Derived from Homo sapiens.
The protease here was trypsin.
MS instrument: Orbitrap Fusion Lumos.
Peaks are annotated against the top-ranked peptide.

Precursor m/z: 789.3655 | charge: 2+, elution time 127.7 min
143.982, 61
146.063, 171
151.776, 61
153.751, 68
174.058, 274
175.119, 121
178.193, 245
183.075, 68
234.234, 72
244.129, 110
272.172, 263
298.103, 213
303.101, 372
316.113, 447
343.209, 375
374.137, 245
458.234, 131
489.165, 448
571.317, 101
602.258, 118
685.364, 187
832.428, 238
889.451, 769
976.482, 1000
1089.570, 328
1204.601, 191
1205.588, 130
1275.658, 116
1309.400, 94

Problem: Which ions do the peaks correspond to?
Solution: a1 = 146.063, b1 = 174.058, y1 = 175.119, y2 = 272.172, int(EAD-H2O) = 298.103, b2 = 303.101, int(EAD) = 316.113, y3 = 343.209, b3 = 374.137, y4 = 458.234, b4 = 489.165, y5 = 571.317, y6 = 685.364, y7 = 832.428, y8 = 889.451, y9 = 976.482, y10 = 1089.570, y11 = 1204.601

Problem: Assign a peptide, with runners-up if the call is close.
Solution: (+42.01)-MEADLSGFNIDAPR
Chance of being right: 0.99